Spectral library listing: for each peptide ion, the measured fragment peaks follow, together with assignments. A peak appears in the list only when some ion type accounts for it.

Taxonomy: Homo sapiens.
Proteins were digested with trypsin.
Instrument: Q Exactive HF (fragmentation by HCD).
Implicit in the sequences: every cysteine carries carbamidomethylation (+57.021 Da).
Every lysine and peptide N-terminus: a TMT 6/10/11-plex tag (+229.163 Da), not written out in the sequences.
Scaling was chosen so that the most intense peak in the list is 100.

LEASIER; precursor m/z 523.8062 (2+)
- 175.119 100 y1
- 630.366 83 b4
- 230.170 56 intact tag
- 543.334 43 b3
- 472.297 38 b2
- 575.315 33 y5
- 612.355 30 b4-H2O
- 158.092 22 y1-NH3
- 343.254 19 b1
- 602.371 17 a4
- 315.259 17 a1
- 704.357 16 y6
- 287.135 13 y2-NH3
- 715.455 11 a5
- 743.449 11 b5
- 112.087 10 immonium R-NH3
- 444.302 9 a2
- 872.495 8 b6
- 243.134 8 int. IE
- 725.439 7 b5-H2O
- 173.128 7 int. SI-CO
- 515.339 6 a3
- 270.108 6 int. EAS-H2O
- 304.161 6 y2
- 504.277 5 y4
- 400.219 5 y3-NH3
- 417.245 5 y3
- 201.123 5 int. SI
- 215.139 5 int. IE-CO
- 183.076 4 int. EA-H2O
- 686.346 4 y6-H2O
- 201.087 4 int. EA
- 487.250 4 y4-NH3
- 288.118 3 int. EAS
- 157.108 3 y1-H2O
- 401.203 3 int. EASI
Probability: 0.85
Close rivals: IEASLER, probability 0.15